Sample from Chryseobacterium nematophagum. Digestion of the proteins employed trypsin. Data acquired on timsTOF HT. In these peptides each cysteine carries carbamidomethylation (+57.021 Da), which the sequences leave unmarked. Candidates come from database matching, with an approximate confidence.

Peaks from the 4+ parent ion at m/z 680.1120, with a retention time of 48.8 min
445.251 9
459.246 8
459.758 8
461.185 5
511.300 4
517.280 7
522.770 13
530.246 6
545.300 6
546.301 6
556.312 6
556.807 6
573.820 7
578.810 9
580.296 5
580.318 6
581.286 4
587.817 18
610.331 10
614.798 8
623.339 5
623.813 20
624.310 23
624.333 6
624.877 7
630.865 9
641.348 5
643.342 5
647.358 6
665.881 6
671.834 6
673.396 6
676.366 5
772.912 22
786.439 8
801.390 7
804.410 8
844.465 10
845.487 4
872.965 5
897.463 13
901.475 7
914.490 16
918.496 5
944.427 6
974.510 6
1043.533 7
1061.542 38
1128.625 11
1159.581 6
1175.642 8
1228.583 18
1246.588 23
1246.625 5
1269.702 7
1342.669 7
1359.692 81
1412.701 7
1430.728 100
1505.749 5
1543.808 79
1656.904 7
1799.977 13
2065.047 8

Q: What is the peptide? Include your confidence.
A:
- FLHKDYLGSILAISDEAGNKLEQR: confident

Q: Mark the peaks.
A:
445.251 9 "n/a"
459.246 8 "b7^2+"
459.758 8 "n/a"
461.185 5 "n/a"
511.300 4 "n/a"
517.280 7 "n/a"
522.770 13 "y9^2+"
530.246 6 "n/a"
545.300 6 "y4"
546.301 6 "n/a"
556.312 6 "n/a"
556.807 6 "n/a"
573.820 7 "n/a"
578.810 9 "b10-H2O^2+"
580.296 5 "y10^2+"
580.318 6 "n/a"
581.286 4 "n/a"
587.817 18 "b10^2+"
610.331 10 "n/a"
614.798 8 "y11-H2O^2+"
623.339 5 "b5-H2O"
623.813 20 "y11^2+"
624.310 23 "b5-NH3"
624.333 6 "n/a"
624.877 7 "n/a"
630.865 9 "n/a"
641.348 5 "b5"
643.342 5 "y23^4+"
647.358 6 "n/a"
665.881 6 "n/a"
671.834 6 "y12-NH3^2+"
673.396 6 "y5"
676.366 5 "n/a"
772.912 22 "n/a"
786.439 8 "n/a"
801.390 7 "n/a"
804.410 8 "b6"
844.465 10 "y7"
845.487 4 "n/a"
872.965 5 "n/a"
897.463 13 "n/a"
901.475 7 "n/a"
914.490 16 "n/a"
918.496 5 "n/a"
944.427 6 "n/a"
974.510 6 "b8"
1043.533 7 "b9-H2O"
1061.542 38 "b9"
1128.625 11 "n/a"
1159.581 6 "y10"
1175.642 8 "n/a"
1228.583 18 "y11-H2O"
1246.588 23 "y11"
1246.625 5 "n/a"
1269.702 7 "b11-H2O"
1342.669 7 "y12-NH3"
1359.692 81 "y12"
1412.701 7 "y13-H2O"
1430.728 100 "y13"
1505.749 5 "n/a"
1543.808 79 "y14"
1656.904 7 "y15"
1799.977 13 "n/a"
2065.047 8 "n/a"